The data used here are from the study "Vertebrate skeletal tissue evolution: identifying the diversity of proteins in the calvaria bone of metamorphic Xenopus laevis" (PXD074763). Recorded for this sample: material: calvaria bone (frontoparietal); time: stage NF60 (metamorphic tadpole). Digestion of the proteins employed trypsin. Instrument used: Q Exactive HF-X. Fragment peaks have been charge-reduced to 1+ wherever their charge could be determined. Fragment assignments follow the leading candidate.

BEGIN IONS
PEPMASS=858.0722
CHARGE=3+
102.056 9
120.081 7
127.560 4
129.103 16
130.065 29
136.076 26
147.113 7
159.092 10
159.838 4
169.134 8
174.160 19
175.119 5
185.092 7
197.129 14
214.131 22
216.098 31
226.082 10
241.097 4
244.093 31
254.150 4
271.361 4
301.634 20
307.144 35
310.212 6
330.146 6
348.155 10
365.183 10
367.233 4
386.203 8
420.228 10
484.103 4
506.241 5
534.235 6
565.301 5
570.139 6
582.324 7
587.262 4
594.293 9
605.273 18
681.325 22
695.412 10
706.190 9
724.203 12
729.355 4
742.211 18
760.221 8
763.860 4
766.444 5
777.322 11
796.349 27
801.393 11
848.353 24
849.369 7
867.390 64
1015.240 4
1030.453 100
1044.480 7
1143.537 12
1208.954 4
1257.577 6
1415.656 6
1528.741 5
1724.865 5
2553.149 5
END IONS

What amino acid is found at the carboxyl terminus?
Lysine (K).

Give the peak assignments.
102.056 [immonium E]; 129.103 [y(1)-H2O]; 136.076 [immonium Y]; 147.113 [y(1)]; 159.092 [immonium W]; 169.134 [int(PV-CO)]; 185.092 [int(PS)]; 197.129 [int(PV)]; 216.098 [a(2)]; 226.082 [b(2)-H2O]; 244.093 [b(2)]; 307.144 [y(2)]; 310.212 [int(PVI)]; 330.146 [int(PSY-H2O)]; 348.155 [int(PSY)]; 367.233 [int(PVIG)]; 386.203 [int(IGTN)]; 420.228 [y(3)]; 534.235 [int(PSYW)]; 582.324 [int(PVIGTN)]; 594.293 [y(5)]; 605.273 [int(PSYWA)]; 681.325 [y(6)]; 777.322 [b(6)]; 796.349 [y(7)]; 848.353 [b(7)]; 867.390 [y(8)]; 1030.453 [y(9)]; 1044.480 [b(9)]; 1143.537 [y(10)]; 1257.577 [y(11)]; 1415.656 [y(13)]; 1528.741 [y(14)]; 1724.865 [y(16)]

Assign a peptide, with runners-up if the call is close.
* NEPSYWAPVIGTNIYADSSSIC[+57.0215]K (0.99)

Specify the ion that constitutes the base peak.
The m/z 1030.453 peak is y(9), meaning the last 9 residues (YADSSSICK), charge 1+.

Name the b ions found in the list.
b2, b6, b7 and b9.

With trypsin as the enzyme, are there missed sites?
No, none.